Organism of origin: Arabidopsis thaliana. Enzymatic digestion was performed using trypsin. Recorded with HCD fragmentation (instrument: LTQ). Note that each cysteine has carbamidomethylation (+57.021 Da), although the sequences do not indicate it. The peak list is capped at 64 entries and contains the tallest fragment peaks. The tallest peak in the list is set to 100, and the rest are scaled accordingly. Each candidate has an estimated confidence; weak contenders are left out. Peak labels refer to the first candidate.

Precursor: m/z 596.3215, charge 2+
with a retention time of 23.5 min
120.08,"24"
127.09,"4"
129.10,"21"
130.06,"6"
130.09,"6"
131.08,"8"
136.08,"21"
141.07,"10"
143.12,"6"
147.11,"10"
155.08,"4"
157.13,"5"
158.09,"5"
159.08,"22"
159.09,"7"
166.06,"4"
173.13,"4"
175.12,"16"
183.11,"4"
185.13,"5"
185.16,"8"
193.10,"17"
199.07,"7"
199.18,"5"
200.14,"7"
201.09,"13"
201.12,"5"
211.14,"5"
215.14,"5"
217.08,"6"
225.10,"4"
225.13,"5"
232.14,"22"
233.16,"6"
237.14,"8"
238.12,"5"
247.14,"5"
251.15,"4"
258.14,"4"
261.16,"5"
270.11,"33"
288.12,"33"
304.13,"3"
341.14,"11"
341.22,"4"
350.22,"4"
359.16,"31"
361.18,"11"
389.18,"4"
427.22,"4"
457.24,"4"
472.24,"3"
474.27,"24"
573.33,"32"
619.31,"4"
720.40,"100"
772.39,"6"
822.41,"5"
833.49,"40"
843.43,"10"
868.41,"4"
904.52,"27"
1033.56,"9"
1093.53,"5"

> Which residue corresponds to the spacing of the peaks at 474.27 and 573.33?
For a gap of 99.06, the match is valine (V), with residue mass 99.07.

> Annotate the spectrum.
120.08 imm F, 131.08 a2, 141.07 b2-H2O, 157.13 internal-AI-CO, 158.09 y1-NH3, 159.08 b2, 175.12 y1, 185.13 internal-AI, 199.07 internal-SE-H2O, 201.09 internal-EA, 217.08 internal-SE, 232.14 y2, 233.16 internal-IF-CO, 247.14 internal-FV, 261.16 internal-IF, 270.11 b3-H2O, 288.12 b3, 341.14 b4-H2O, 359.16 b4, 361.18 y3, 457.24 y4-NH3, 472.24 b5, 474.27 y4, 573.33 y5, 619.31 b6, 720.40 y6, 833.49 y7, 904.52 y8, 1033.56 y9

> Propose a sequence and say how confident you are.
ASEAIFVLEGR, 0.99

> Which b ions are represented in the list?
b2, b3, b4, b5 and b6.

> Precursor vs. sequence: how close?
The error is -0.9 ppm relative to the theoretical m/z of 596.3220.

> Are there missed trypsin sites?
No site was missed.

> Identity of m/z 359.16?
The ion at m/z 359.16 is b4, corresponding to the first 4 residues (ASEA), charge 1+.